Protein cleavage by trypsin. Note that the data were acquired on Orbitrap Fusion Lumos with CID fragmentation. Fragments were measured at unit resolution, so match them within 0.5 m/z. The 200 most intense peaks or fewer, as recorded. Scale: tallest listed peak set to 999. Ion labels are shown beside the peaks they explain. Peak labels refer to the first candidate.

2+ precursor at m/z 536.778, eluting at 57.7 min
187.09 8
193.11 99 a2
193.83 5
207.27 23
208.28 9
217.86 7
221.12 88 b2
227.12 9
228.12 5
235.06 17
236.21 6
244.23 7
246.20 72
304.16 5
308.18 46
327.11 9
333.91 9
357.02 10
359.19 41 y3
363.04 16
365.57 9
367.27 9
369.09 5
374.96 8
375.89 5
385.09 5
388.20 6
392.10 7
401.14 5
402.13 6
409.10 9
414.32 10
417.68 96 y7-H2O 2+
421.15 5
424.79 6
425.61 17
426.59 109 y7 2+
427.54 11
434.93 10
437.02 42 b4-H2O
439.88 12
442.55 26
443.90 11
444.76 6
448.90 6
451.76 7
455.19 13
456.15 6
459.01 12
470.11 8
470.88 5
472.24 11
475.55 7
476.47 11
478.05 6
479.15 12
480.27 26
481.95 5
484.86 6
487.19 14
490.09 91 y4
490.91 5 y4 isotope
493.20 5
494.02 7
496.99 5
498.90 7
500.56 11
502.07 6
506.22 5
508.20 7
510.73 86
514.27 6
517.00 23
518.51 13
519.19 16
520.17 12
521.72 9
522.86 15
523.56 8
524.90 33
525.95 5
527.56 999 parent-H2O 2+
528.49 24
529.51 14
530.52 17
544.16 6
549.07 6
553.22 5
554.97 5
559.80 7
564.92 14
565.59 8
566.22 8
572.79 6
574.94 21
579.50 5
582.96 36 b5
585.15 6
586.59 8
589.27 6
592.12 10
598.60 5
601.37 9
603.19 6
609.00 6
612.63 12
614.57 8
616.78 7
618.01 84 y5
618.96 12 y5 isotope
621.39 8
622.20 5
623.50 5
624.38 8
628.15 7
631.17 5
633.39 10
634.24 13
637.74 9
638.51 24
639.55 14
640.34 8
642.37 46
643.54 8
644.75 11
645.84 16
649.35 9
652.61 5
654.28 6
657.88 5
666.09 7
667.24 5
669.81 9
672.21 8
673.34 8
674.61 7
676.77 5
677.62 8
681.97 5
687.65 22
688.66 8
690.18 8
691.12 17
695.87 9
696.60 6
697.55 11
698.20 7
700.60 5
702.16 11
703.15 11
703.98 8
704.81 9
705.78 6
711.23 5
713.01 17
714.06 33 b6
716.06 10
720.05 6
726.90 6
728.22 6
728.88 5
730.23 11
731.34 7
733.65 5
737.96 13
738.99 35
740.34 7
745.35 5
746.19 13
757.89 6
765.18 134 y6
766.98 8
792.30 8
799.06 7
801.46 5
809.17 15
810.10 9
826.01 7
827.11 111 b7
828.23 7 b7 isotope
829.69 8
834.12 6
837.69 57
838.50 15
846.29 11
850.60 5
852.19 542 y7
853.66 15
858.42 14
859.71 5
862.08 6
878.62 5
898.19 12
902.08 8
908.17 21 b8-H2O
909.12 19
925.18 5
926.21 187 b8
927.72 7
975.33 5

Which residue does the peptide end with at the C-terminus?
That is lysine (K).

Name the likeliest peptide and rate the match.
GYSFQMIVK (firm)

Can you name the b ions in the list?
b2, b5, b6, b7 and b8.

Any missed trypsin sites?
Missed cleavages: none.

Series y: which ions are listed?
y3, y4, y5, y6 and y7.

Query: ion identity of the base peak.
The signal at m/z 527.56 corresponds to parent-H2O 2+, namely the whole peptide after loss of water.